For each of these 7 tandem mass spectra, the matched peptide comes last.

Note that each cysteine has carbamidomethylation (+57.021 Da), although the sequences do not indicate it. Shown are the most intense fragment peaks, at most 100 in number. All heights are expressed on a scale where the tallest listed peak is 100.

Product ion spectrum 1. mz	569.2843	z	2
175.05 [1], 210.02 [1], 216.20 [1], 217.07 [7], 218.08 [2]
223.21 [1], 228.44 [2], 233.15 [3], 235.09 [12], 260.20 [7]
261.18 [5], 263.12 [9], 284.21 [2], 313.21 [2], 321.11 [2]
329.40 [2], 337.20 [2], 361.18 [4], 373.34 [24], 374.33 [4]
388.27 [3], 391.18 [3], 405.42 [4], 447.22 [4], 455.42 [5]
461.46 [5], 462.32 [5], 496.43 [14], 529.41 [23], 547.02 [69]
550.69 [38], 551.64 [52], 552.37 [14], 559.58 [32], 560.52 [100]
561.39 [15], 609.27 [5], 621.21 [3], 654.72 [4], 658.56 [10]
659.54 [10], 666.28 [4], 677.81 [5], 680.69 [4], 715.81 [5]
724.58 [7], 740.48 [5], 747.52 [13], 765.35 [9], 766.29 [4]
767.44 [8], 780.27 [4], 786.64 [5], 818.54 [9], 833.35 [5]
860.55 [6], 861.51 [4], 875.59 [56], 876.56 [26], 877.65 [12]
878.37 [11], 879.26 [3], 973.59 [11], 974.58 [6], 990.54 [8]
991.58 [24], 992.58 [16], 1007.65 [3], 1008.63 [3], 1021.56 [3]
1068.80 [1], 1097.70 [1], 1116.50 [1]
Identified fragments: 260.20: y2; 373.34: y3; 529.41: y5; 658.56: y6; 818.54: y7; 875.59: y8; 990.54: y9; 263.12: b2; 609.27: b5; 666.28: b6; 765.35: b7; 878.37: b8; 991.58: b9; 455.42: y4-NH3; 462.32: b4-H2O; 860.55: b8-H2O; 235.09: a2; 973.59: b9-H2O or y9-NH3; 560.52: precursor-H2O++; 374.33: y3 13C; 766.29: b7 13C; 861.51: b8-H2O 13C; 876.56: y8 13C; 879.26: b8 13C; 992.58: b9 13C
Peptide matches:
* FDGCEGVLIK (99%)
Formula: C50H80N12O16S; Intensity explained: 50%

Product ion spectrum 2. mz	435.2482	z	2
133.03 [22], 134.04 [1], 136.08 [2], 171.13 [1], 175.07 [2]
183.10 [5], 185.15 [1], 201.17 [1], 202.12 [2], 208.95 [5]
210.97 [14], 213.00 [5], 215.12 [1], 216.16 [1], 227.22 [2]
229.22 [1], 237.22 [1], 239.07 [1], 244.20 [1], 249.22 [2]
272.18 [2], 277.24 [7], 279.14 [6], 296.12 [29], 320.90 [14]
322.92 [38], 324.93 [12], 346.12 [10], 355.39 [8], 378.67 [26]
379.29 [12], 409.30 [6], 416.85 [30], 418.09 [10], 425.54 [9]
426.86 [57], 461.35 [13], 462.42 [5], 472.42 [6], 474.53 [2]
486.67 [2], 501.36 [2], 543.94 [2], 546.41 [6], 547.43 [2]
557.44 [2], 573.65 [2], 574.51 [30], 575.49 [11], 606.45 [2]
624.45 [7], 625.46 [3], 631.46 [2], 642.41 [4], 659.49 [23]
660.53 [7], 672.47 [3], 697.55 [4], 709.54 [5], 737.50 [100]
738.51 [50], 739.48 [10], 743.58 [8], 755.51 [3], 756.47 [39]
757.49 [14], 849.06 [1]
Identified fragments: 133.03: y1; 296.12: y2; 409.30: y3; 659.49: y5; 756.47: y6; 378.67: y6++; 210.97: b2; 461.35: b4; 574.51: b5; 737.50: b6; 279.14: y2-NH3; 642.41: y5-NH3; 183.10: a2; 709.54: a6; 462.42: b4 13C; 575.49: b5 13C; 660.53: y5 13C; 738.51: b6 13C; 757.49: y6 13C
Peptide matches:
* LPLHLYN (99%)
Formula: C42H64N10O10; Intensity explained: 57%

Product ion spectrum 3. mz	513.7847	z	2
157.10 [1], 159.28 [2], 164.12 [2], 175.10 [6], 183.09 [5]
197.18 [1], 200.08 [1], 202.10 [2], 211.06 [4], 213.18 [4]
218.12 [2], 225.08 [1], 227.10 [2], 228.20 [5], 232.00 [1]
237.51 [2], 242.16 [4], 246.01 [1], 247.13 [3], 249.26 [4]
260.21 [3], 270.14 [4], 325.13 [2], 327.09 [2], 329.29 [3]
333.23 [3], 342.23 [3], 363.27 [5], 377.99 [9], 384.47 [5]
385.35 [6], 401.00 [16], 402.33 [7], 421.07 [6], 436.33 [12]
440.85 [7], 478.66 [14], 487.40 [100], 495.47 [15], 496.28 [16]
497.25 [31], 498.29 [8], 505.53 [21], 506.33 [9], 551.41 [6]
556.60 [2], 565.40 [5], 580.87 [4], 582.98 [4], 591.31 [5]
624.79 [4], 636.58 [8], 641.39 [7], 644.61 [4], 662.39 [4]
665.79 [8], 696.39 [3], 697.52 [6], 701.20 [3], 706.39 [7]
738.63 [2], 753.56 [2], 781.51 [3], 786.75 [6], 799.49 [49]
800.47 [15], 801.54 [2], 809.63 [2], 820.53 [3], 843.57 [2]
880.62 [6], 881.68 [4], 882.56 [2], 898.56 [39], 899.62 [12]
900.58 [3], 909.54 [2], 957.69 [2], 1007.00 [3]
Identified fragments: 218.12: y2; 436.33: y4; 565.40: y5; 799.49: y7; 898.56: y8; 228.20: b2; 591.31: b5; 662.39: b6; 363.27: a3; 800.47: y7 13C; 899.62: y8 13C
Peptide matches:
* KVYAEAFAK (99%)
Formula: C49H75N11O13; Intensity explained: 26%

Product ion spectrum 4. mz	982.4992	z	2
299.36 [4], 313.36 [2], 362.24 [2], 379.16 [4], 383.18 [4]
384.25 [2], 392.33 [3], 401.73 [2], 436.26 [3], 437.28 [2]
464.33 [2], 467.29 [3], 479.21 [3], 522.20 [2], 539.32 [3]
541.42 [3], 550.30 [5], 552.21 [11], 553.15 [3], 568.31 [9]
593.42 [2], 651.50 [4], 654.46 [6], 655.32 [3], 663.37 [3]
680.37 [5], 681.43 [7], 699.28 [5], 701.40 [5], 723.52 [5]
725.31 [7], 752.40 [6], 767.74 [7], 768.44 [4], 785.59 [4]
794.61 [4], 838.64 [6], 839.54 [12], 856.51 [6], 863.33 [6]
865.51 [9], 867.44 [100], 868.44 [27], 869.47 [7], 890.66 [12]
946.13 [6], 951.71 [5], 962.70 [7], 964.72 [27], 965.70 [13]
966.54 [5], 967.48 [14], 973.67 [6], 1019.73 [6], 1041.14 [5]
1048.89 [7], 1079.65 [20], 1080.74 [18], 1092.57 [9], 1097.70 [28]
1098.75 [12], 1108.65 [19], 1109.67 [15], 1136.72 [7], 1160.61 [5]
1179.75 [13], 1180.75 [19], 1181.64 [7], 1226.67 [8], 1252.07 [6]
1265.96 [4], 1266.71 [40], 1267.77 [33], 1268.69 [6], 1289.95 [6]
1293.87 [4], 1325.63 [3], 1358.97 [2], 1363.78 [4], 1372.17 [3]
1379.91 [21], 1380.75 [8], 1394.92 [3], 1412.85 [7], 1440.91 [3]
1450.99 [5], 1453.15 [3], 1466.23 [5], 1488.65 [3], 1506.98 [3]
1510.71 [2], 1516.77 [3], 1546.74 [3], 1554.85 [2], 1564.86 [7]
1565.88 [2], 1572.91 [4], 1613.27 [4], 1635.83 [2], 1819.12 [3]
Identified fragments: 392.33: y4; 552.21: y5; 699.28: y6; 867.44: y8; 1108.65: y10; 1179.75: y11; 1266.71: y12; 1379.91: y13; 1564.86: y15; 890.66: y17++; 785.59: b8; 856.51: b9; 1097.70: b11; 1412.85: b14; 1572.91: b15; 752.40: y7-H2O; 568.31: b6-NH3; 680.37: b7-H2O; 768.44: b8-NH3; 839.54: b9-NH3; 967.48: b10-NH3; 1079.65: b11-H2O; 1394.92: b14-H2O; 1554.85: b15-H2O; 973.67: precursor-H2O++; 553.15: y5 13C; 868.44: y8 13C; 1098.75: b11 13C; 1109.67: y10 13C; 1267.77: y12 13C; 1380.75: y13 13C; 1565.88: y15 13C
Peptide matches:
* LASQNALSAQLPAFCSSAK (99%)
Formula: C84H138N24O28S; Intensity explained: 57%; Protein match: Putative polygalacturonase non-catalytic subunit (D5086_0000131040, A0A4U5Q728)

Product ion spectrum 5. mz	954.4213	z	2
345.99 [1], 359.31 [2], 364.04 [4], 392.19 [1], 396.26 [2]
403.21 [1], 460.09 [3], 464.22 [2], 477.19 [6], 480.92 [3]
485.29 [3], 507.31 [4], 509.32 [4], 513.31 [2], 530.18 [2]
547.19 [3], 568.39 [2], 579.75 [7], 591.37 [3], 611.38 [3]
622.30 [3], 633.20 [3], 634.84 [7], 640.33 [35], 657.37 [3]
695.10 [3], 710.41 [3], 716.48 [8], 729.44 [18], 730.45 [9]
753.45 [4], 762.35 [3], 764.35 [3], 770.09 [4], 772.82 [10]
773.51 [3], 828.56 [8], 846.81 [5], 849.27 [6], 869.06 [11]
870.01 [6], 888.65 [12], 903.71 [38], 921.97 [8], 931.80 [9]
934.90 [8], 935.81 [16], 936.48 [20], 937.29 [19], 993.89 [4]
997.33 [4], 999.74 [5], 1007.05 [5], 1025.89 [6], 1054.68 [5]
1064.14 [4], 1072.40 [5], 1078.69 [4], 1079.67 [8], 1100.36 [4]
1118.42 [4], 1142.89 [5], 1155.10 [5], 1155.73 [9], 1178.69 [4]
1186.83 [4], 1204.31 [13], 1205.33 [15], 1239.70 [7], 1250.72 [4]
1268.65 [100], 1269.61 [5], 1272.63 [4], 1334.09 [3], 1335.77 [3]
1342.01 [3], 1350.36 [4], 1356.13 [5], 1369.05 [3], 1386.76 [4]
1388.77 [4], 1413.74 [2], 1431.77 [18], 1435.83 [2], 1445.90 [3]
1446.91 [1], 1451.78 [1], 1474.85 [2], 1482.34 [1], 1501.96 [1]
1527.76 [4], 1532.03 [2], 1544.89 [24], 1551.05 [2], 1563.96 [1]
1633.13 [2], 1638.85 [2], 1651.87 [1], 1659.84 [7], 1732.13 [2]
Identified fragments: 477.19: y4; 640.33: y5; 753.45: y6; 1239.70: y10; 1386.76: y11; 1054.68: b9; 1155.73: b10; 1268.65: b11; 1431.77: b12; 1544.89: b13; 1659.84: b14; 622.30: y5-H2O; 1250.72: b11-H2O; 1413.74: b12-H2O; 1527.76: b13-NH3; 1269.61: b11 13C
Peptide matches:
* M(ox)FGGLFQQETIYIDDD (99%)
Formula: C85H122N18O30S; Intensity explained: 35%

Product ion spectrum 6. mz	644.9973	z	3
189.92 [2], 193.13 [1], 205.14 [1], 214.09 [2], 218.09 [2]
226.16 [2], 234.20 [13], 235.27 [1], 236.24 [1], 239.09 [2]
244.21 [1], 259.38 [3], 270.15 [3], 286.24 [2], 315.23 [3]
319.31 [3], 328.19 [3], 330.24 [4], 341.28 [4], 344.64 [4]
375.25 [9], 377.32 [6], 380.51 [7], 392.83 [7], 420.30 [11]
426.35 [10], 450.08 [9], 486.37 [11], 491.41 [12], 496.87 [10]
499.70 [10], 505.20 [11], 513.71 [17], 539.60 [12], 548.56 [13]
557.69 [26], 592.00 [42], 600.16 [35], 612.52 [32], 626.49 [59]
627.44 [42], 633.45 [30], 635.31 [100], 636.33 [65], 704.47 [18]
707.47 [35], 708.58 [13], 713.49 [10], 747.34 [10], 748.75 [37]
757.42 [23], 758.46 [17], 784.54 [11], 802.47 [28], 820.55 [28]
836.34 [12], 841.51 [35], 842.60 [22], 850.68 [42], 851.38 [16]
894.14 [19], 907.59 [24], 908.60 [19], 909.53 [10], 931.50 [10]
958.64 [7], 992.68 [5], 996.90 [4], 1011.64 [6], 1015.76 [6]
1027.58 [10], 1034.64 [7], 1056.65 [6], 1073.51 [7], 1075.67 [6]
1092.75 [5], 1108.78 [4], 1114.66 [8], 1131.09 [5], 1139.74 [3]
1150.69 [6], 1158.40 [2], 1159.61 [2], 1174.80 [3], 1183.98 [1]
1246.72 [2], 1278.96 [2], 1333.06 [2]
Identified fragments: 234.20: y2; 420.30: y3; 491.41: y4; 707.47: y6; 820.55: y7; 907.59: y8; 784.54: b8; 392.83: b8++; 450.08: b9++; 513.71: b10++; 557.69: b11++; 757.42: b15++; 850.68: b16++; 894.14: b17++; 548.56: b11-H2O++; 748.75: b15-H2O++; 841.51: b16-H2O++; 708.58: y6 13C
Peptide matches:
* RVGTGLAENQSLSEAWSK (99%)
Formula: C82H133N25O29; Intensity explained: 31%

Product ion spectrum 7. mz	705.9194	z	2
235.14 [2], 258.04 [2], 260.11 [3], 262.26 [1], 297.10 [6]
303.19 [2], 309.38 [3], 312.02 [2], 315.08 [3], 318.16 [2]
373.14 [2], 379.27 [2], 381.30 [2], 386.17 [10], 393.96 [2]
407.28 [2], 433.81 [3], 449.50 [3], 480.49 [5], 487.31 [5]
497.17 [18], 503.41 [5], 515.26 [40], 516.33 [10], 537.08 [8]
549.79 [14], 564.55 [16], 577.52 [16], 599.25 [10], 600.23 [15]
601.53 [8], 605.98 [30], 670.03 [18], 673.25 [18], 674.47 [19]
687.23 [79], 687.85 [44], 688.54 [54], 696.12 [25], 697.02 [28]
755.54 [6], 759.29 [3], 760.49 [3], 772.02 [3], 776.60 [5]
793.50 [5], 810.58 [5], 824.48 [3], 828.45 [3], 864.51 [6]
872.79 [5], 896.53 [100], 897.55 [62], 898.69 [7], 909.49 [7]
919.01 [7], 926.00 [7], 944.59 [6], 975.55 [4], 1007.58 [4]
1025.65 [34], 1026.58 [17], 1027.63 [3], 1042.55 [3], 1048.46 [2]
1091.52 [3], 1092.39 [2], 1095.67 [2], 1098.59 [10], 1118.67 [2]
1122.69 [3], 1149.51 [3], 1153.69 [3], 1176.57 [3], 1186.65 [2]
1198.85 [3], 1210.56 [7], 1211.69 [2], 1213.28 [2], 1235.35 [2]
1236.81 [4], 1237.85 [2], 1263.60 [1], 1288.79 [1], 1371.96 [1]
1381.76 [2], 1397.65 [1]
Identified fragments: 601.53: y5; 896.53: y8; 1025.65: y9; 1153.69: y10; 577.52: y10++; 1210.56: y11; 605.98: y11++; 258.04: b3; 386.17: b4; 515.26: b5; 810.58: b8; 909.49: b9; 1236.81: b12; 1007.58: y9-H2O; 497.17: b5-H2O; 793.50: b8-NH3; 487.31: a5; 697.02: precursor-H2O++; 516.33: b5 13C; 897.55: y8 13C; 1026.58: y9 13C; 1211.69: y11 13C; 1237.85: b12 13C
Peptide matches:
* SLGKEPVVVLVDR (99%)
Formula: C63H111N17O19; Intensity explained: 46%

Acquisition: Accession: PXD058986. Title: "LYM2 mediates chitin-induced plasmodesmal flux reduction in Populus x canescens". The specimen is from Populus tremula x Populus alba. The study asks whether poplar LYM2 paralogs and PcLYM2-2 splice variants are made as proteins and bind chitin. Leaf protein extracts of soil-grown grey poplar were enriched on chitin magnetic beads, and the pull-downs were separated by SDS-PAGE, digested in-gel and analysed by LC-MS/MS; there is no control group. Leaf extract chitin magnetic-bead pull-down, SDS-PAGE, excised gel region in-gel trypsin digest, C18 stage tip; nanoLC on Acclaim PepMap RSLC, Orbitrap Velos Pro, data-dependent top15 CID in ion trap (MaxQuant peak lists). Digestion of the proteins employed trypsin. Spectra were acquired on LTQ Orbitrap Velos. MS2 resolution: low (0.5 m/z tolerance).